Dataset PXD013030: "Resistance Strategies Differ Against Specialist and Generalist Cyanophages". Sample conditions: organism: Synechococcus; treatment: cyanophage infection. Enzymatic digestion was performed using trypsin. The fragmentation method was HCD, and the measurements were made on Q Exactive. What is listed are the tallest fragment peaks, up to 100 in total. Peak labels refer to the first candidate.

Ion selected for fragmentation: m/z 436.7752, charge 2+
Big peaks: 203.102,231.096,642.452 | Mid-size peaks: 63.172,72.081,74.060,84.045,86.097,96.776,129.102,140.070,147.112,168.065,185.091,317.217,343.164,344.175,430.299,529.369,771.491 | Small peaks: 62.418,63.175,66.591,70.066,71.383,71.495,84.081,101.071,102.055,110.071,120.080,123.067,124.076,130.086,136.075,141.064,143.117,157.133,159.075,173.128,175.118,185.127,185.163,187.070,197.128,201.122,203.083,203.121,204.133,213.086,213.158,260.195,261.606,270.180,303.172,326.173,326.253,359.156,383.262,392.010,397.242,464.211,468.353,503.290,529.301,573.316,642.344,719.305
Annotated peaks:
147.11 → y1
260.20 → y2
317.22 → y3
430.30 → y4
529.37 → y5
642.45 → y6
771.49 → y7
231.10 → b2
129.10 → y1-H2O
130.09 → y1-NH3
213.09 → b2-H2O
326.17 → b3-H2O
74.06 → a1
203.10 → a2
185.16 → LV-CO internal
213.16 → LV internal
270.18 → VLG internal
383.26 → LVLG internal
72.08 → V immonium
84.05 → E-H2O immonium
84.08 → K-NH3 immonium
86.10 → L/I immonium
102.06 → E immonium
Top hit: TELVLGLK - very strong
Monoisotopic mass: 871.5379 Da | Mass error: -2.3 ppm | Share of listed intensity explained: 68% | Cleavages seen: 7 of 7 | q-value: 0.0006 | Observed mass: 871.536 Da | Residues the ladder does not order: none